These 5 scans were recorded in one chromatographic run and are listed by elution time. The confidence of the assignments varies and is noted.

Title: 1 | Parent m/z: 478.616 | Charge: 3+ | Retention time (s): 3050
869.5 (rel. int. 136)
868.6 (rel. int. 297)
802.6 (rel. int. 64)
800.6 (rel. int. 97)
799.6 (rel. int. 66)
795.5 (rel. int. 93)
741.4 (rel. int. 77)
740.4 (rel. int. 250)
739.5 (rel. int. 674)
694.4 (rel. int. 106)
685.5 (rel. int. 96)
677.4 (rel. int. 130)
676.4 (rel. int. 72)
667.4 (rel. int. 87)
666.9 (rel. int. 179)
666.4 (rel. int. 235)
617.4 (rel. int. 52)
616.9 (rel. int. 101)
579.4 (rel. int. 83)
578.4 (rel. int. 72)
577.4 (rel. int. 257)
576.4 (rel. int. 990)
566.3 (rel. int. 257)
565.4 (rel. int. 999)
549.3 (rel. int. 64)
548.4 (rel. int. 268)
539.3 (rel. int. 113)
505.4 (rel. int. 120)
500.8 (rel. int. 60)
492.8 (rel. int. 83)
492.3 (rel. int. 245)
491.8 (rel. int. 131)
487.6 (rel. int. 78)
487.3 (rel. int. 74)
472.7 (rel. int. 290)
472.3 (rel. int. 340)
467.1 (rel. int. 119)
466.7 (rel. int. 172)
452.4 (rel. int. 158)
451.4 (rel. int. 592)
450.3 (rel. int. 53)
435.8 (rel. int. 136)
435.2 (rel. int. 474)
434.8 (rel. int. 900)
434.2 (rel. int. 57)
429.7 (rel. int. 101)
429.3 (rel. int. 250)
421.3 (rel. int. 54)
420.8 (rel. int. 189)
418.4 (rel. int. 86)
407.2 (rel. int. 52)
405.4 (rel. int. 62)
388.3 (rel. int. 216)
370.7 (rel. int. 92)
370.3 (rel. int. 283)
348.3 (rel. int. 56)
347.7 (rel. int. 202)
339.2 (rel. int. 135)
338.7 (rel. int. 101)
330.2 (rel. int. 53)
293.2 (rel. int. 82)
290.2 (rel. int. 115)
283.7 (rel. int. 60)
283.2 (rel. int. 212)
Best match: [TMTpro]-SIAYENK[TMTpro] at M+1
P(correct): 98%
Calculated monoisotopic mass: 1431.8219 Da
Backbone bonds with an ion: 5 of 6
Annotated peaks:
| m/z | ion |
|---|---|
| 451.4 | y1 +K[TMTpro] |
| 565.4 | y2 +N |
| 283.2 | y2^2+ |
| 694.4 | y3 +E |
| 347.7 | y3^2+ |
| 429.3 | y4^2+ +Y |
| 505.4 | b2 +[TMTpro]-SI |
| 576.4 | b3 +A |
| 739.5 | b4 +Y |
| 370.3 | b4^2+ |
| 868.6 | b5 +E |
| 434.8 | b5^2+ |
| 491.8 | b6^2+ +N |
| 676.4 | y3-H2O |
| 677.4 | y3-NH3 |
| 548.4 | a3 or y2-NH3 |
| 472.3 | precursor-H2O^3+ |
| 452.4 | y1 M+1 |
| 566.3 | y2 M+1 |
| 577.4 | b3 M+1 |
| 740.4 | b4 M+1 |
| 869.5 | b5 M+1 |

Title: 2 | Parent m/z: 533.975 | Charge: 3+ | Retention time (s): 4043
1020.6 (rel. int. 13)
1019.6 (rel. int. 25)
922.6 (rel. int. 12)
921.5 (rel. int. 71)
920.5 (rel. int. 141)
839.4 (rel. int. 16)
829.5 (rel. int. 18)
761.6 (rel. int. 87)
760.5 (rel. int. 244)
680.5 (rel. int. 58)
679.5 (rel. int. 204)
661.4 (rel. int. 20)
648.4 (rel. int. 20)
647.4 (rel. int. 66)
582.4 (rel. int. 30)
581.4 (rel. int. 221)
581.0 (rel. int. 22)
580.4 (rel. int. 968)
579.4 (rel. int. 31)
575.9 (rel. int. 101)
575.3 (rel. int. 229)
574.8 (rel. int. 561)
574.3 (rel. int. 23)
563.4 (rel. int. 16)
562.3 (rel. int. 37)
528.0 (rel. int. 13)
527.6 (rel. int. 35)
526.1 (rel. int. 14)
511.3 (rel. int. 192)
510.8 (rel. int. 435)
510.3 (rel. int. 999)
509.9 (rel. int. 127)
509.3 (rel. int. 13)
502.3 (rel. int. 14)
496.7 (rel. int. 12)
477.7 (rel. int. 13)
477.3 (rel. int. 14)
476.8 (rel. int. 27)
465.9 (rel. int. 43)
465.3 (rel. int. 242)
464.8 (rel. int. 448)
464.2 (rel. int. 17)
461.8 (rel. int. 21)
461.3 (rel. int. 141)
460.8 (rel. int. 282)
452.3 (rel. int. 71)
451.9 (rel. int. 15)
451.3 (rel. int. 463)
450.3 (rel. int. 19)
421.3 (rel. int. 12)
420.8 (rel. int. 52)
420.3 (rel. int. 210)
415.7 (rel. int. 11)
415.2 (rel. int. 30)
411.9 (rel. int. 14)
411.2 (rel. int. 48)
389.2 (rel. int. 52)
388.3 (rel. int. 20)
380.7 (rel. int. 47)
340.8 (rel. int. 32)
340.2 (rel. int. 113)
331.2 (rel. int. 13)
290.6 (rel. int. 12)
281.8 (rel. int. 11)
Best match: [TMTpro]-VDGALC[Carbamidomethyl]VEK[TMTpro] at M+1
P(correct): 99%
Calculated monoisotopic mass: 1597.8995 Da
Backbone bonds with an ion: 5 of 8
Annotated peaks:
| m/z | ion |
|---|---|
| 451.3 | y1 +K[TMTpro] |
| 580.4 | y2 +E |
| 679.5 | y3 +V |
| 340.2 | y3^2+ |
| 839.4 | y4 +C[Carbamidomethyl] |
| 420.3 | y4^2+ |
| 476.8 | y5^2+ +L |
| 647.4 | b4 |
| 760.5 | b5 +L |
| 380.7 | b5^2+ |
| 920.5 | b6 +C[Carbamidomethyl] |
| 460.8 | b6^2+ |
| 1019.6 | b7 +V |
| 510.3 | b7^2+ |
| 574.8 | b8^2+ +E |
| 562.3 | y2-H2O |
| 411.2 | y4-H2O^2+ |
| 563.4 | y2-H2O M+1 |
| 648.4 | b4 M+1 |
| 680.5 | y3 M+1 |
| 761.6 | b5 M+1 |
| 921.5 | b6 M+1 |
| 1020.6 | b7 M+1 |

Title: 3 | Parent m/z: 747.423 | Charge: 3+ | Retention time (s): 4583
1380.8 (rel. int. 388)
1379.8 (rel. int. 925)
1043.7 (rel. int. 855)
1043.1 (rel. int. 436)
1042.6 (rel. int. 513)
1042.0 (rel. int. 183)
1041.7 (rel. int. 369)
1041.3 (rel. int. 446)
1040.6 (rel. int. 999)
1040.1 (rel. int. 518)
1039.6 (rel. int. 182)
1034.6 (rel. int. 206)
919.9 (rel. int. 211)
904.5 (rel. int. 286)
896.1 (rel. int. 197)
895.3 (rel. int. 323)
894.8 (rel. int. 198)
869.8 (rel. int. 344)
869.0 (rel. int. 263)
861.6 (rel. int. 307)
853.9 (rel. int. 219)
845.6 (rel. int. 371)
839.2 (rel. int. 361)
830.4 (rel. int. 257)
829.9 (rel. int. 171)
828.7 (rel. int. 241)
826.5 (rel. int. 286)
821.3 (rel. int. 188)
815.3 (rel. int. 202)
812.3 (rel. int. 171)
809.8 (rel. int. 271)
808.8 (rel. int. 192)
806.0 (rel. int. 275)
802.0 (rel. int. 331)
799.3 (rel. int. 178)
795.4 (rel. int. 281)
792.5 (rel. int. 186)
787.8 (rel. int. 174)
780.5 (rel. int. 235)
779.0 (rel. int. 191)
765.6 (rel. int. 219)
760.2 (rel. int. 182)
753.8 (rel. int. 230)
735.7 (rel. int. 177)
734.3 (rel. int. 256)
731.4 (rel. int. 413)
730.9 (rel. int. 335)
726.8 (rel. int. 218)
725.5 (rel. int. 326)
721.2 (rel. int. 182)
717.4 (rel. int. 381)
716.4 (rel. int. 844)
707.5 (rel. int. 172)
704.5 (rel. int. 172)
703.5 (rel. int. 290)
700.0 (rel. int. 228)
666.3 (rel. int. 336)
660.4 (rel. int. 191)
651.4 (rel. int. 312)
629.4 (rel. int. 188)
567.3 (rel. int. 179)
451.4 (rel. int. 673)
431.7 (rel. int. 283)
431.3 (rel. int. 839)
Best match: none found

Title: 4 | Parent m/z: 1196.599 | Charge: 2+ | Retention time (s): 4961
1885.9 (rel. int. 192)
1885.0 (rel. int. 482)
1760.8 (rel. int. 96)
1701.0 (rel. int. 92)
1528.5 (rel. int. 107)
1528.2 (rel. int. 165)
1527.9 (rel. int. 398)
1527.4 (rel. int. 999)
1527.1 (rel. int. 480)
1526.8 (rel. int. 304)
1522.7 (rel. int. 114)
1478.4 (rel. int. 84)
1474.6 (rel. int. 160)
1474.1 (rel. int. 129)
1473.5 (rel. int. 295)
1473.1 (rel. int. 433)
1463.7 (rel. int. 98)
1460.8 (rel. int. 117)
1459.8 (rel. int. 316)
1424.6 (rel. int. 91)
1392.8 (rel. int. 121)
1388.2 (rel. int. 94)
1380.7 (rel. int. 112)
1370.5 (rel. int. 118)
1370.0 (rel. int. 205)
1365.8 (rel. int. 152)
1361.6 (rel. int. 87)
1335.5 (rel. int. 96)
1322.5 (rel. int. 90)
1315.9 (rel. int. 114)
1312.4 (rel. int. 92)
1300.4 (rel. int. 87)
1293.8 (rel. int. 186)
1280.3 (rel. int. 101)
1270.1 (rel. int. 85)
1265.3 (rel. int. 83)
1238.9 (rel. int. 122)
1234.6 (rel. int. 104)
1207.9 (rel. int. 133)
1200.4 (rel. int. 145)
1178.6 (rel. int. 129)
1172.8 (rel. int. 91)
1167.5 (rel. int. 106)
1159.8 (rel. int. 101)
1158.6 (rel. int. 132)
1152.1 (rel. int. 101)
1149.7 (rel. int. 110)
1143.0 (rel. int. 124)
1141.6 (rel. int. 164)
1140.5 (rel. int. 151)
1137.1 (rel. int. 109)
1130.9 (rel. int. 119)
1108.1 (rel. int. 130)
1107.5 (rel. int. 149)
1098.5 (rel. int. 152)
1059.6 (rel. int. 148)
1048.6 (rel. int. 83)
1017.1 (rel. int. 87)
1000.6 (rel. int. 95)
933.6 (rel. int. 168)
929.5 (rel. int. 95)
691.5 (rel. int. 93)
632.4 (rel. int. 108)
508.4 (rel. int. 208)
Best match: [TMTpro]-EVVC[Carbamidomethyl]HASAWDFYN[Deamidated]GK[TMTpro]
P(correct): 98%
Calculated monoisotopic mass: 2391.1815 Da
Backbone bonds with an ion: 7 of 14
Annotated peaks:
| m/z | ion |
|---|---|
| 508.4 | y2 +GK[TMTpro] |
| 933.6 | y5 +FYN[Deamidated] |
| 1048.6 | y6 +D |
| 1234.6 | y7 +W |
| 1392.8 | y9 +SA |
| 1463.7 | y10 +A |
| 1760.8 | y12 +C[Carbamidomethyl]H |
| 632.4 | b3 +[TMTpro]-EVV |
| 929.5 | b5 +C[Carbamidomethyl]H |
| 1000.6 | b6 +A |
| 1158.6 | b8 +SA |
| 1459.8 | b10 +WD |
| 1885.0 | b13 +FYN[Deamidated] |
| 1140.5 | b8-H2O |
| 1059.6 | a7 |
| 1460.8 | b10 M+1 |
| 1885.9 | b13 M+1 |

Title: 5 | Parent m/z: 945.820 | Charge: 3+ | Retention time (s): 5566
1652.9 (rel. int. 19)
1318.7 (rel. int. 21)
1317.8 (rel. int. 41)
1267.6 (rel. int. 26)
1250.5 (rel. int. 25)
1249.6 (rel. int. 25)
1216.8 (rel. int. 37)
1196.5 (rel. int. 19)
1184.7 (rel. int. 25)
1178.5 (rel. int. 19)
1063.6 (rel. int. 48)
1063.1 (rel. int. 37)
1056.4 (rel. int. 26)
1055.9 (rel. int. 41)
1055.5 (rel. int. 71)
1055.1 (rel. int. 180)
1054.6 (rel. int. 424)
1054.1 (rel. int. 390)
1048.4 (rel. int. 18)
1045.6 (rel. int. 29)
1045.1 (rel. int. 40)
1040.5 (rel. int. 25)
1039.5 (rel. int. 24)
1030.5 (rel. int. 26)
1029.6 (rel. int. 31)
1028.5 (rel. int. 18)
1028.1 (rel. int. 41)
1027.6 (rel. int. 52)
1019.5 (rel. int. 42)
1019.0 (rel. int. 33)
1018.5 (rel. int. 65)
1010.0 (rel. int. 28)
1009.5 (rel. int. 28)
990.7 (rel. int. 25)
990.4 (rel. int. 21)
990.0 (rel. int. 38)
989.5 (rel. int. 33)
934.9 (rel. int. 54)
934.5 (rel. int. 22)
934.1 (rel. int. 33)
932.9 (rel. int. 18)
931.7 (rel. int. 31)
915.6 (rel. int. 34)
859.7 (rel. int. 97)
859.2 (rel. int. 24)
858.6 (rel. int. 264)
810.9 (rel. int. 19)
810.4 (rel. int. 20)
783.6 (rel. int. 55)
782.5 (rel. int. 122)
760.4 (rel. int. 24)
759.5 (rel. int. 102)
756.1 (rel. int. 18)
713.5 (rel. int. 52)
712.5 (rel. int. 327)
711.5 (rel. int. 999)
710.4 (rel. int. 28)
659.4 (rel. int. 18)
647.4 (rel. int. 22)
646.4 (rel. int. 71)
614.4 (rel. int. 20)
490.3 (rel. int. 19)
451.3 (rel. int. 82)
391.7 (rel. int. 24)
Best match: [TMTpro]-GQGVLVGN[Deamidated]WTGDYQDGTAPYK[TMTpro]
P(correct): 90%
Also possible: [TMTpro]-GQGVLVGNWTGDYQ[Deamidated]DGTAPYK[TMTpro], probability 5%
The doubt is over which residue is modified.
Calculated monoisotopic mass: 2834.4372 Da
Backbone bonds with an ion: 12 of 20
Annotated peaks (first sequence):
| m/z | ion |
|---|---|
| 451.3 | y1 +K[TMTpro] |
| 614.4 | y2 +Y |
| 711.5 | y3 +P |
| 782.5 | y4 +A |
| 391.7 | y4^2+ |
| 989.5 | y15^2+ |
| 490.3 | b2 +[TMTpro]-GQ |
| 646.4 | b4 +GV |
| 759.5 | b5 +L |
| 858.6 | b6 +V |
| 915.6 | b7 +G |
| 1216.8 | b9 +N[Deamidated]W |
| 1317.8 | b10 +T |
| 1652.9 | b13 +GDY |
| 1027.6 | b17^2+ |
| 1063.1 | b18^2+ +A |
| 1018.5 | b17-H2O^2+ |
| 1054.1 | b18-H2O^2+ |
| 647.4 | b4 M+1 |
| 712.5 | y3 M+1 |
| 760.4 | b5 M+1 |
| 783.6 | y4 M+1 |
| 1318.7 | b10 M+1 |

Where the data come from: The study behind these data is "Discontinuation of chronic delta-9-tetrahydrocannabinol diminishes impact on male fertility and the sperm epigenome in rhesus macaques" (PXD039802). Sample species: Macaca mulatta. Adult male rhesus macaques consumed daily THC edibles with stepwise dose increases, then stopped THC; each animal served as its own control. Seminal fluid was sampled before THC, at moderate and heavy THC doses, and after discontinuation, and compared by TMT quantitative proteomics. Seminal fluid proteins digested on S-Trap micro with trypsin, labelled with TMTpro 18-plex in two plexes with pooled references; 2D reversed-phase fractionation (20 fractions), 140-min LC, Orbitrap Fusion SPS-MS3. Enzyme used for proteolysis: trypsin. Acquisition instrument: Orbitrap Fusion. Fragment tolerance: 0.5 m/z.